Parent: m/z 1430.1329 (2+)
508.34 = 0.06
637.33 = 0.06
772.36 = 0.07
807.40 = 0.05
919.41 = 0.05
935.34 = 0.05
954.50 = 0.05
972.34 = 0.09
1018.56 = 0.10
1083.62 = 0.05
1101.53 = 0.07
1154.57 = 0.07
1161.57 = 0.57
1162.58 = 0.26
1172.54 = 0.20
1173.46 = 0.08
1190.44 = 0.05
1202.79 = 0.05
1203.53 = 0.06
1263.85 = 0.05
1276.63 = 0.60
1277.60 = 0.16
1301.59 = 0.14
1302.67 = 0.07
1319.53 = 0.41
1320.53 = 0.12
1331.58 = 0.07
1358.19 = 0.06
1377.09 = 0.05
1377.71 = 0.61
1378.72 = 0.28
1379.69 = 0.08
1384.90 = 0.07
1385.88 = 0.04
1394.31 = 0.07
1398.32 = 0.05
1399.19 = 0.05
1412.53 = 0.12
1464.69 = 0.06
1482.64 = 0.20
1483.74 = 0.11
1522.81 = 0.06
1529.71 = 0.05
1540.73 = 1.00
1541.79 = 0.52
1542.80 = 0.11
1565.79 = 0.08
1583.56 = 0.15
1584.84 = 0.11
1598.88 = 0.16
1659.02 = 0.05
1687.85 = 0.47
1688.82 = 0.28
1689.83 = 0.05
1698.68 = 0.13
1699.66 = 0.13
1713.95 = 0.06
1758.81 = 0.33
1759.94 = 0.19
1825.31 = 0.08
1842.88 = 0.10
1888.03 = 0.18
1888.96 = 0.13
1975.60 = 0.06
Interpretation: GVEDEIEAEEAFYTDPEQAVEFVDK
Probability: 99%
Close rivals: n/a
Modifications: none
Monoisotopic mass: 2858.2658 Da
Share of listed intensity explained: 81%
Bonds covered: 11 of 24
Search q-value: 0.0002
Species: Haloferax volcanii
Neutral mass: 2858.251 Da
Peak labels: {"y4+": 508.34, "y5+": 637.33, "b7+": 772.36, "y7+": 807.40, "b9-H2O+": 954.50, "b9+": 972.34, "b10+": 1101.53, "b11-H2O+": 1154.57, "y10+": 1161.57, "y10+ isotope": 1162.58, "b11+": 1172.54, "b11+ isotope": 1173.46, "y11+": 1276.63, "y11+ isotope": 1277.60, "b12-H2O+": 1301.59, "b12-H2O+ isotope": 1302.67, "b12+": 1319.53, "b12+ isotope": 1320.53, "y12+": 1377.71, "y12+ isotope": 1378.72, "b13-H2O+": 1464.69, "b13+": 1482.64, "b13+ isotope": 1483.74, "y13-H2O+": 1522.81, "y13+": 1540.73, "y13+ isotope": 1541.79, "b14-H2O+": 1565.79, "b14+": 1583.56, "y14+": 1687.85, "y14+ isotope": 1688.82, "b15+": 1698.68, "b15+ isotope": 1699.66, "y15+": 1758.81, "y15+ isotope": 1759.94, "y16+": 1888.03, "y16+ isotope": 1888.96}

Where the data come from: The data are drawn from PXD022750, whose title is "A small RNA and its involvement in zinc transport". Sampled organism(s): Haloferax volcanii. Experimental condition: strain: H66; genotype: wild type; material: cells; extract: cytosolic fraction; medium: Hv-Ca medium with uracil; time: exponential phase (OD650 0.6-0.74). The digest was prepared with trypsin. Instrument = LTQ Orbitrap Velos; fragmentation = CID. Low-resolution MS/MS; allow 0.5 m/z on fragment masses.